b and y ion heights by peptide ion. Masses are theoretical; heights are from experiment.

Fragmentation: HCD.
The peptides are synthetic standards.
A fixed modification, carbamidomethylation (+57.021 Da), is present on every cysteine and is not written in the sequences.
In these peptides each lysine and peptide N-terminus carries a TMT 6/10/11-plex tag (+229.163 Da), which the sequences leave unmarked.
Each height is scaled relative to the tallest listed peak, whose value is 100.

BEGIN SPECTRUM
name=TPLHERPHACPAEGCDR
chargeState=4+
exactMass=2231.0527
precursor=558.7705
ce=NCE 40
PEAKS
MZ: 175.12 | h: 44 | id: y1
MZ: 225.59 | h: 1 | id: y3^2+
MZ: 290.15 | h: 8 | id: y2
MZ: 331.22 | h: 52 | id: b1
MZ: 339.71 | h: 11 | id: b4^2+
MZ: 399.89 | h: 60 | id: b8^3+
MZ: 402.67 | h: 24 | id: y7^2+
MZ: 404.23 | h: 4 | id: b5^2+
MZ: 423.57 | h: 27 | id: b9^3+
MZ: 450.18 | h: 6 | id: y3
MZ: 476.92 | h: 26 | id: b10^3+
MZ: 482.28 | h: 18 | id: b6^2+
MZ: 482.68 | h: 2 | id: y8^2+
MZ: 507.20 | h: 76 | id: y4
MZ: 530.81 | h: 7 | id: b7^2+
MZ: 532.95 | h: 4 | id: b12^3+
MZ: 541.35 | h: 42 | id: b3
MZ: 586.73 | h: 2 | id: y10^2+
MZ: 599.34 | h: 91 | id: b8^2+
MZ: 634.86 | h: 57 | id: b9^2+
MZ: 636.24 | h: 74 | id: y5
MZ: 678.41 | h: 4 | id: b4
MZ: 707.28 | h: 53 | id: y6
MZ: 713.31 | h: 6 | id: y12^2+
MZ: 714.87 | h: 28 | id: b10^2+
MZ: 777.83 | h: 5 | id: y13^2+
MZ: 798.92 | h: 2 | id: b12^2+
MZ: 804.33 | h: 100 | id: y7
MZ: 807.46 | h: 3 | id: b5
MZ: 846.36 | h: 5 | id: y14^2+
MZ: 963.56 | h: 2 | id: b6
MZ: 964.36 | h: 6 | id: y8
MZ: 1035.40 | h: 2 | id: y9
END SPECTRUM

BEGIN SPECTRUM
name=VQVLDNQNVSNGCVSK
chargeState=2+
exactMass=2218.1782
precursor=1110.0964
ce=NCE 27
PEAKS
MZ: 329.24 | h: 49 | id: b1
MZ: 376.28 | h: 39 | id: y1
MZ: 457.30 | h: 68 | id: b2
MZ: 463.31 | h: 48 | id: y2
MZ: 556.37 | h: 55 | id: b3
MZ: 562.38 | h: 18 | id: y3
MZ: 669.45 | h: 47 | id: b4
MZ: 722.41 | h: 9 | id: y4
MZ: 779.43 | h: 53 | id: y5
MZ: 784.48 | h: 100 | id: b5
MZ: 893.47 | h: 20 | id: y6
MZ: 898.52 | h: 17 | id: b6
MZ: 980.50 | h: 61 | id: y7
MZ: 1026.58 | h: 21 | id: b7
MZ: 1079.57 | h: 20 | id: y8
MZ: 1140.62 | h: 29 | id: b8
MZ: 1193.61 | h: 26 | id: y9
MZ: 1239.69 | h: 22 | id: b9
MZ: 1321.67 | h: 11 | id: y10
MZ: 1326.72 | h: 12 | id: b10
MZ: 1435.72 | h: 39 | id: y11
MZ: 1440.76 | h: 8 | id: b11
MZ: 1497.79 | h: 5 | id: b12
MZ: 1550.74 | h: 23 | id: y12
MZ: 1657.82 | h: 6 | id: b13
MZ: 1663.83 | h: 13 | id: y13
MZ: 1762.90 | h: 8 | id: y14
MZ: 1890.95 | h: 7 | id: y15
END SPECTRUM

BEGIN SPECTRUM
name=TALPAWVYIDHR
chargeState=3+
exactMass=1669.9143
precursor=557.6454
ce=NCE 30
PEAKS
MZ: 156.59 | h: 1 | id: y2^2+
MZ: 175.12 | h: 6 | id: y1
MZ: 270.65 | h: 2 | id: y4^2+
MZ: 312.18 | h: 58 | id: y2
MZ: 331.22 | h: 1 | id: b1
MZ: 352.18 | h: 17 | id: y5^2+
MZ: 401.71 | h: 10 | id: y6^2+
MZ: 402.26 | h: 6 | id: b2
MZ: 427.20 | h: 14 | id: y3
MZ: 494.75 | h: 6 | id: y7^2+
MZ: 515.34 | h: 65 | id: b3
MZ: 540.29 | h: 24 | id: y4
MZ: 578.80 | h: 4 | id: y9^2+
MZ: 612.39 | h: 2 | id: b4
MZ: 683.43 | h: 100 | id: b5
MZ: 703.35 | h: 84 | id: y5
MZ: 802.42 | h: 40 | id: y6
MZ: 869.51 | h: 37 | id: b6
MZ: 968.58 | h: 9 | id: b7
MZ: 988.50 | h: 11 | id: y7
MZ: 1059.54 | h: 3 | id: y8
MZ: 1131.64 | h: 2 | id: b8
END SPECTRUM

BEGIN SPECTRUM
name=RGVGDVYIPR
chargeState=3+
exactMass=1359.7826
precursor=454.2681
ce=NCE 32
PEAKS
MZ: 175.12 | h: 13 | id: y1
MZ: 193.64 | h: 3 | id: b1^2+
MZ: 222.15 | h: 3 | id: b2^2+
MZ: 271.68 | h: 1 | id: b3^2+
MZ: 272.17 | h: 23 | id: y2
MZ: 300.19 | h: 2 | id: b4^2+
MZ: 357.71 | h: 100 | id: b5^2+
MZ: 385.26 | h: 14 | id: y3
MZ: 407.24 | h: 16 | id: b6^2+
MZ: 488.77 | h: 42 | id: b7^2+
MZ: 545.32 | h: 16 | id: b8^2+
MZ: 548.32 | h: 48 | id: y4
MZ: 593.84 | h: 2 | id: b9^2+
MZ: 599.38 | h: 1 | id: b4
MZ: 647.39 | h: 46 | id: y5
MZ: 714.41 | h: 12 | id: b5
MZ: 762.41 | h: 4 | id: y6
MZ: 813.48 | h: 10 | id: b6
MZ: 819.44 | h: 7 | id: y7
MZ: 918.50 | h: 3 | id: y8
MZ: 975.53 | h: 5 | id: y9
MZ: 976.54 | h: 17 | id: b7
MZ: 1089.63 | h: 2 | id: b8
END SPECTRUM

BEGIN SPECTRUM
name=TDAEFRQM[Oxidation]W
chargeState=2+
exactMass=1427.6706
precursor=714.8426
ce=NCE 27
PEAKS
MZ: 205.10 | h: 9 | id: y1
MZ: 331.22 | h: 13 | id: b1
MZ: 352.13 | h: 10 | id: y2
MZ: 446.24 | h: 84 | id: b2
MZ: 475.25 | h: 31 | id: b6^2+
MZ: 480.19 | h: 4 | id: y3
MZ: 517.28 | h: 11 | id: b3
MZ: 539.28 | h: 12 | id: b7^2+
MZ: 612.80 | h: 27 | id: b8^2+
MZ: 646.32 | h: 100 | id: b4
MZ: 783.36 | h: 53 | id: y5
MZ: 793.39 | h: 23 | id: b5
MZ: 912.40 | h: 5 | id: y6
MZ: 949.49 | h: 11 | id: b6
MZ: 983.44 | h: 58 | id: y7
MZ: 1098.47 | h: 15 | id: y8
END SPECTRUM